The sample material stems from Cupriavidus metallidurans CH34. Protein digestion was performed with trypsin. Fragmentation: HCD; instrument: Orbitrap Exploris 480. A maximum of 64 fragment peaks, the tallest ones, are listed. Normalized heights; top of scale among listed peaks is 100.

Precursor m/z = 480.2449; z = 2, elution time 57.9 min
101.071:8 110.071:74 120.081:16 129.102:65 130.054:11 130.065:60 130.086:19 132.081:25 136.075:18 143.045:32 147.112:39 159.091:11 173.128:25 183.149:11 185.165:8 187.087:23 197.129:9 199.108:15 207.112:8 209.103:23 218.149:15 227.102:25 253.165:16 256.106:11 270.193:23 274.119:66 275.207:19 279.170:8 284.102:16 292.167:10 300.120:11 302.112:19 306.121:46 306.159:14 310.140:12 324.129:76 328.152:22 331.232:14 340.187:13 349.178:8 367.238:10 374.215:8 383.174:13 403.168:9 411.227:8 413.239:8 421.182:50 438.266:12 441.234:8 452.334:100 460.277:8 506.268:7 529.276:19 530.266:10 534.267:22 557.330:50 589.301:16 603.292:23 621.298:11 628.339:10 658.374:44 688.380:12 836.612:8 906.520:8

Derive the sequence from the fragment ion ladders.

The precursor sits at m/z 480.2449 with charge 2+, so the neutral mass is 958.475 Da.

y series | from C-terminus | start H2O + H+ (19.018):
y1 147.112: +128.094 = K
y2 218.149: +71.037 = A
y3 331.232: +113.083 = L/I
y4 460.277: +129.045 = E
y5 557.330: +97.053 = P
y6 658.374: +101.044 = T
MH+ - last y ion: 301.11 = a gap that fits D + W (order open)

Beginning at a proton (1.007), read the b ions from the N-terminus:
b2 302.112: +301.105 = a gap that fits D + W (order open)
b3 403.168: +101.056 = T

Sequence with mass gaps: [gap 301.105]TPELAK. Each L may be isoleucine.

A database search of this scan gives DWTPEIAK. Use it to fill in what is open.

- DW: calculated 301.106, observed 301.105
Total: 958.476 Da calculated, 958.475 Da from the precursor.

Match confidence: 0.99
Assigned peaks: 274.119 = a2, 129.102 = y1-H2O, 557.330 = y5, 658.374 = y6, 147.112 = y1, 328.152 = internal TPE, 302.112 = b2, 130.086 = y1-NH3, 284.102 = b2-H2O, 218.149 = y2, 331.232 = y3, 340.187 = internal PEI, 310.140 = internal TPE-H2O, 159.091 = W immonium, 403.168 = b3, 441.234 = internal TPEI, 460.277 = y4, 279.170 = y5(2+)